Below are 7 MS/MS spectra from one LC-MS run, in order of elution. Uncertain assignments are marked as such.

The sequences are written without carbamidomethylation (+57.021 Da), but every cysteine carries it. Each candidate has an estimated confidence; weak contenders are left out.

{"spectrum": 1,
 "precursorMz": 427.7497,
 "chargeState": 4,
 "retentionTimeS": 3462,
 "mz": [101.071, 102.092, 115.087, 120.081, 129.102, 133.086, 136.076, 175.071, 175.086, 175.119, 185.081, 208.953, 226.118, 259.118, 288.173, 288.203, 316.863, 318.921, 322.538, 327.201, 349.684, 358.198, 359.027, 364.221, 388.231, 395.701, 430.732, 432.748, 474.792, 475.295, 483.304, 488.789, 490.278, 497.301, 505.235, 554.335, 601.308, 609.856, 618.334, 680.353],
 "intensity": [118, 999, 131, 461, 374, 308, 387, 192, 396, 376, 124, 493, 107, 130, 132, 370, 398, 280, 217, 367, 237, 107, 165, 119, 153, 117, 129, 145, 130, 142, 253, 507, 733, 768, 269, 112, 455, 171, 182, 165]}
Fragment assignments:
b8²⁺: 497.301
y3: 490.278
b8-NH3²⁺: 488.789
b2-H2O²⁺: 120.081
y4-NH3: 601.308
y1: 175.119
y2: 288.203
y5-NH3²⁺: 349.684
y4: 618.334
b10²⁺: 609.856
b9³⁺: 364.221
imm. Q: 101.071
y5²⁺: 358.198
What it could be:
1. KQKQNRPIPQW[+15.9949]IR - toss-up

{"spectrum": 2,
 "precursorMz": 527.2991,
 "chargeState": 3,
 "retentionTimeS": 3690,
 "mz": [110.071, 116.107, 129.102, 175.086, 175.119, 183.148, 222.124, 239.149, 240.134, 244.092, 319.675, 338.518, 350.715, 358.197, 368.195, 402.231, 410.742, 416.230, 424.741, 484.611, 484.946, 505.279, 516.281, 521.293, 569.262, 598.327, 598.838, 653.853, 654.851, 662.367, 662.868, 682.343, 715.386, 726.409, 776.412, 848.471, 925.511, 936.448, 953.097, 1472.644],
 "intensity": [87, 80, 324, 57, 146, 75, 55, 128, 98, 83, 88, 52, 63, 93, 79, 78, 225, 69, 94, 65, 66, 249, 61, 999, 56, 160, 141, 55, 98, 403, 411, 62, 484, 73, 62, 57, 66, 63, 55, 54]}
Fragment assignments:
parent-H2O³⁺: 521.293
y5: 715.386
y10²⁺ isotope: 662.868
y10²⁺: 662.367
y1: 175.119
b2-H2O: 239.149
b2-NH3: 240.134
b7-NH3²⁺: 424.741
y5²⁺: 358.197
b5-NH3²⁺: 319.675
b3-NH3: 368.195
y11²⁺: 726.409
y7: 925.511
y11³⁺ isotope: 484.946
y11³⁺: 484.611
b7-NH3: 848.471
y10-NH3²⁺: 653.853
What it could be:
1. QKQNRPIPQW[+15.9949]IR - likely
2. QKQNRPIP[+15.9949]QWIR - long shot
The fragments leave the site open.

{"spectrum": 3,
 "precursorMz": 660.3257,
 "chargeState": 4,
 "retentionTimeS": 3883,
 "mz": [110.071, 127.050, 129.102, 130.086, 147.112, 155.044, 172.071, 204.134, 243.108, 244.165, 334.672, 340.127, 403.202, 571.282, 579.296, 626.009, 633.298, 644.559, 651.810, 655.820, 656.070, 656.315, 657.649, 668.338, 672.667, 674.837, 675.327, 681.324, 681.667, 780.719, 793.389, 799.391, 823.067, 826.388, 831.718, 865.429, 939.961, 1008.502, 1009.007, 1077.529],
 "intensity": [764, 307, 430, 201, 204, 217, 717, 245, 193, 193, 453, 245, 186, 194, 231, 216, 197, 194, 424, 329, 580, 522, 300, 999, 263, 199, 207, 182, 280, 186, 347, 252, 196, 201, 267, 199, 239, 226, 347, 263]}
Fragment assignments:
y6: 668.338
imm. H: 110.071
b2: 172.071
parent-NH3⁴⁺: 656.070
parent-NH3⁴⁺ isotope: 656.315
y6²⁺: 334.672
y1-H2O: 129.102
y16²⁺ isotope: 1009.007
y13²⁺: 793.389
parent-H2O⁴⁺: 655.820
b17³⁺: 657.649
y16³⁺: 672.667
y20³⁺: 799.391
b5-NH3: 340.127
y2: 204.134
y15²⁺: 939.961
y16²⁺: 1008.502
b2-NH3: 155.044
y1: 147.112
y1-NH3: 130.086
y21³⁺: 823.067
y5: 571.282
b3: 243.108
y7²⁺: 403.202
What it could be:
1. GNAGGLH[+15.9949]HHRINFDKYHPGYFGK - long shot
2. GNAGGLHH[+15.9949]HRINFDKYHPGYFGK - long shot
3. GNAGGLHHH[+15.9949]RINFDKYHPGYFGK - long shot
The fragments leave the site open.

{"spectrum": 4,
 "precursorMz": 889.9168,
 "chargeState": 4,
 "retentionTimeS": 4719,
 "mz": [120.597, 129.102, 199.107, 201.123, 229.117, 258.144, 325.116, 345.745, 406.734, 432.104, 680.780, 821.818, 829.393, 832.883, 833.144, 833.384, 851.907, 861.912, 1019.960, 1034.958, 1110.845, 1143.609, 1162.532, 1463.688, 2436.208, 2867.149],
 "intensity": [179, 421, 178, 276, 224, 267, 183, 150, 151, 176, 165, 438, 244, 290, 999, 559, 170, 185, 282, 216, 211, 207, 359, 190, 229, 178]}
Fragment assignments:
y1-H2O: 129.102
y9: 1162.532
y28⁴⁺: 832.883
y17²⁺: 1019.960
a2: 201.123
y2-H2O: 258.144
b2: 229.117
y12: 1463.688
What it could be:
1. IDPTVTM[+15.9949]MQVEEKPDVTYSDVGGCK[+114.0317]EQIEK - long shot
2. IDPTVTMM[+15.9949]QVEEKPDVTYSDVGGCK[+114.0317]EQIEK - long shot
The fragments leave the site open.

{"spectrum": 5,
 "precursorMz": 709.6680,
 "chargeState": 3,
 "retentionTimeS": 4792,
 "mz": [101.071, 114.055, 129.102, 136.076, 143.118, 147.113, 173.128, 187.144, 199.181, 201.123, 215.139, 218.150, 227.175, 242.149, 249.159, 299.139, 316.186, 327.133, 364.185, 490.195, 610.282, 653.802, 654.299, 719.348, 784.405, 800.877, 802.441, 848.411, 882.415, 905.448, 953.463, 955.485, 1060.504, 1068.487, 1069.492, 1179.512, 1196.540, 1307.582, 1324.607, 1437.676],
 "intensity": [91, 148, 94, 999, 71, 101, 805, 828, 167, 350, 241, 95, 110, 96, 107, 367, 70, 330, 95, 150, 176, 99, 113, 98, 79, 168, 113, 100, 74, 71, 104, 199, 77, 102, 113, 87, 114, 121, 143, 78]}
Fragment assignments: nothing assigned
What it could be: unidentified

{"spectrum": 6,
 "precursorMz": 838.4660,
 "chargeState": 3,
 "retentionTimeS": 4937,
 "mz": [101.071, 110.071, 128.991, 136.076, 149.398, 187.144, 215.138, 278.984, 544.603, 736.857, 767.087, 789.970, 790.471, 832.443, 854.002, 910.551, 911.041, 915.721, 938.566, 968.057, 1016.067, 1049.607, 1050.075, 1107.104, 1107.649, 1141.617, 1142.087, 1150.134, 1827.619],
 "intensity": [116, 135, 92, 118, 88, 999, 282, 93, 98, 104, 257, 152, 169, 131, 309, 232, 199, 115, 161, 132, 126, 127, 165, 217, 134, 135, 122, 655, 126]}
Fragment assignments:
a2: 187.144
y18²⁺: 1150.134
y13²⁺: 854.002
b2: 215.138
y18³⁺: 767.087
y14²⁺: 910.551
y12²⁺ isotope: 790.471
y12²⁺: 789.970
imm. H: 110.071
y18-NH3²⁺: 1141.617
parent-H2O³⁺: 832.443
imm. Y: 136.076
imm. Q: 101.071
What it could be:
1. TLSDYNIQK[+114.0317]ESTLHLVLRLR - long shot

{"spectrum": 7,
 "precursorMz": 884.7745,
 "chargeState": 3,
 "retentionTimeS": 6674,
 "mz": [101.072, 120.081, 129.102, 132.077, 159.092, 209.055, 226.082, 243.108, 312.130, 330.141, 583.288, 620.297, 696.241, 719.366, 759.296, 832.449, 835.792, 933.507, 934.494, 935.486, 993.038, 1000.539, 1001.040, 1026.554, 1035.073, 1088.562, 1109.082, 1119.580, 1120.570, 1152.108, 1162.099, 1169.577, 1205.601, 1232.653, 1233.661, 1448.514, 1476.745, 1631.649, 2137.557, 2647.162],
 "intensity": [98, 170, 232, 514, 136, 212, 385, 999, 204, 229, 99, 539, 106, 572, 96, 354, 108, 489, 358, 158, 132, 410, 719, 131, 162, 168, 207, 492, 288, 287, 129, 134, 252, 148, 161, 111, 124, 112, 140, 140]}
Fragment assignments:
b2: 243.108
y6: 719.366
y5: 620.297
y9: 1119.580
y8: 933.507
b2-NH3: 226.082
y7: 832.449
y20²⁺: 1205.601
b3: 330.141
b3-H2O: 312.130
imm. F: 120.081
y18²⁺: 1088.562
y10 isotope: 1233.661
y10: 1232.653
imm. W: 159.092
y19²⁺: 1162.099
imm. Q: 101.072
What it could be:
1. NQSFCP[+15.9949]TVNLDKLWTLVSEQTR - long shot

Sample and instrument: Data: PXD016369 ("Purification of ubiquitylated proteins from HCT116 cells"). Species: Homo sapiens. Experimental condition: strain: HCT116; material: cells; health: colon carcinoma; treatment: untreated; dose: 0 M; time: 0 min; extract: di-Gly peptide enrichment of TUBE-captured ubiquitylated proteins. enzyme=trypsin. Note that the instrument was Q Exactive.